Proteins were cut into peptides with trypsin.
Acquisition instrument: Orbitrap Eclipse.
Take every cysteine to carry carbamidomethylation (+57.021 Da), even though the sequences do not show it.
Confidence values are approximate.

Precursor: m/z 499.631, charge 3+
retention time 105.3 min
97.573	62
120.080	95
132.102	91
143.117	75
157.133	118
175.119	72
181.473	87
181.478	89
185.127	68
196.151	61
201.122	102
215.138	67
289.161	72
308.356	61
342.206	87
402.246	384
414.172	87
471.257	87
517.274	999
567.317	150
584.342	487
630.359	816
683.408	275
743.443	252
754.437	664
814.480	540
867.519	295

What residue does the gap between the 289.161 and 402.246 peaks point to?
A gap of 113.085 fits leucine or isoleucine (L/I), residue mass 113.084.

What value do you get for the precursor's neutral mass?
The value is 1495.871 Da, the product of (m/z − 1.00728) and 3.

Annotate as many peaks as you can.
157.133 = internal AI-CO; 175.119 = y1; 185.127 = internal AI; 289.161 = y2; 342.206 = b6^2; 402.246 = y3; 471.257 = b4; 517.274 = y4; 567.317 = b5-NH3; 584.342 = b5; 630.359 = y5; 683.408 = b6; 743.443 = y6; 754.437 = b7; 814.480 = y7; 867.519 = b8

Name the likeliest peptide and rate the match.
KLDNLVAILDINR
How sure: almost certain, 99%

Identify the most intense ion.
Peak at m/z 517.274, assigned y4: the last 4 residues (DINR), charge 1+.

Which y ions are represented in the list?
y1, y2, y3, y4, y5, y6 and y7.